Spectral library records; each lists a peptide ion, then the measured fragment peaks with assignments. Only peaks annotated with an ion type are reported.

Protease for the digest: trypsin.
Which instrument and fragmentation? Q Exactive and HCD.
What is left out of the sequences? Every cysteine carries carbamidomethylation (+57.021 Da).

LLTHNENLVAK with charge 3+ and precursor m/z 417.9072
102.055	17	immonium E
110.072	75	immonium H
129.103	94	y1-H2O
130.087	46	y1-NH3
147.113	100	y1
199.181	47	a2
201.124	42	y2-NH3
218.151	35	y2
317.219	14	y3
462.750	47	y8²⁺
504.762	10	y9-NH3²⁺
513.272	34	y9²⁺
569.813	14	y10²⁺
570.310	14	y10²⁺ 13C
787.432	36	y7
822.416	17	b7
Reliability: firm